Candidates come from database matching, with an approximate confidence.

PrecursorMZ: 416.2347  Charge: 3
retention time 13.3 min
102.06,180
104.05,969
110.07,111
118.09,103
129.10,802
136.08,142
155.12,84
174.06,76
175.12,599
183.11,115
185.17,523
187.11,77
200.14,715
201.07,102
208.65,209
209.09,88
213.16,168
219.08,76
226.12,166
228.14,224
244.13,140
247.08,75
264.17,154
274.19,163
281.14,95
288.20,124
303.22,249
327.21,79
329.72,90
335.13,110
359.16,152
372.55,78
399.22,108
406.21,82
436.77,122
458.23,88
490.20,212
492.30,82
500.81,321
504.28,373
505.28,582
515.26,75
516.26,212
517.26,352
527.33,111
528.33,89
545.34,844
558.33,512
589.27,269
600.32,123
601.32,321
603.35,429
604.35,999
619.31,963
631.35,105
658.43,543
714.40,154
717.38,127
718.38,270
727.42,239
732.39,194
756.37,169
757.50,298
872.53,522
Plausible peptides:
#1 MDKDVLELKR (very strong)
Elemental formula: C53H95N15O17S; Error: +5.7 ppm; Share of listed intensity explained: 49%; Bonds covered: 9 of 9; Protein match: 1-deoxy-D-xylulose-5-phosphate synthase (DEACI_0331, A0A8S0WKY8); Residues the ladder does not order: none
Matched peaks: 104.05 -> Imm-M; 545.34 -> y4; 200.14 -> y3-NH3++; 175.12 -> y1; 658.43 -> y5; 185.17 -> int(VL-CO); 872.53 -> y7; 558.33 -> y9++; 500.81 -> y8++; 757.50 -> y6; 589.27 -> b5; 303.22 -> y2; 490.20 -> b4; 208.65 -> y3++; 102.06 -> Imm-E; 213.16 -> int(VL); 264.17 -> y4-H2O++; 359.16 -> int(DKD); 244.13 -> int(DK); 436.77 -> y7++; 527.33 -> y4-H2O; 329.72 -> y5++; 458.23 -> int(DKDV); 492.30 -> y8-NH3++; 372.55 -> y9+++; 219.08 -> a2; 247.08 -> b2

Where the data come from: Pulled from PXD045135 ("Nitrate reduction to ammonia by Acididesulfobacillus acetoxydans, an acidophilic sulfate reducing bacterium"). Sampled organism(s): Acididesulfobacillus acetoxydans. The sample: strain: DSM 29876; material: cells; medium: anoxic basal medium with glycerol and yeast extract; time: mid-exponential phase; treatment: sulfate as electron acceptor (20 mM sulfate). Protease used: trypsin. For these measurements the instrument was Orbitrap Exploris 480 and fragmentation was done by HCD.